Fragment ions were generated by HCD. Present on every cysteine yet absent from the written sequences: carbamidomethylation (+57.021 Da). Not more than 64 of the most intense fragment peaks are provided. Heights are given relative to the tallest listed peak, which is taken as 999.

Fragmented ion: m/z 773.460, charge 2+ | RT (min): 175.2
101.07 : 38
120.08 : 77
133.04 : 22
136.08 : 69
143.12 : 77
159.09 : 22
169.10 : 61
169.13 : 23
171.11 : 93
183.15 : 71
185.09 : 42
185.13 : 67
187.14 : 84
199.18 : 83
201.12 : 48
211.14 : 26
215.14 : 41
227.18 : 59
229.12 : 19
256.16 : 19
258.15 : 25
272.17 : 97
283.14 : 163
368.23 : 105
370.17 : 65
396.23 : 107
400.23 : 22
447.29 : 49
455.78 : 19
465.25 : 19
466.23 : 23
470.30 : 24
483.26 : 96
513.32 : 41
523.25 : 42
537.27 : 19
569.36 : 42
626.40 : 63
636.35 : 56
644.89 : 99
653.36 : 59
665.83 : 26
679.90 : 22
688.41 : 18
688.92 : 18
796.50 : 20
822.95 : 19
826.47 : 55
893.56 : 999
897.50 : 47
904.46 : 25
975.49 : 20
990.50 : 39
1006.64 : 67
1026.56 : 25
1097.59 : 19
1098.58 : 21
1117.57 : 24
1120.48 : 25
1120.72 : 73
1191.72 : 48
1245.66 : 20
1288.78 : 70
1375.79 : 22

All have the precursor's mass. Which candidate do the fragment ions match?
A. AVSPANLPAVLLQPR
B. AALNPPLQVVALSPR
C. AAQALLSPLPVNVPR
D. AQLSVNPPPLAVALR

Which one? A, AVSPANLPAVLLQPR. b and y ions matched to peaks: 16 for A, 2 for B, 1 for C and 0 for D.

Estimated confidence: 99%
Peaks accounted for:
ion	m/z
y2	272.17
y3	400.23
y4	513.32
y5	626.40
y7	796.50
y8	893.56
y8++	447.29
y9	1006.64
y11	1191.72
y12	1288.78
y12++	644.89
y13	1375.79
y13++	688.41
b2	171.11
b3	258.15
b7	653.36
y13-NH3++	679.90
b6-NH3	523.25
b7-NH3	636.35
a2	143.12
PA internal	169.10
LP-CO internal	183.15
SP internal	185.09
LL-CO internal	199.18
LP internal	211.14
LL internal	227.18
PAN internal	283.14
SPAN internal	370.17
PANL internal	396.23
imm Q	101.07
y13++ 13C	688.92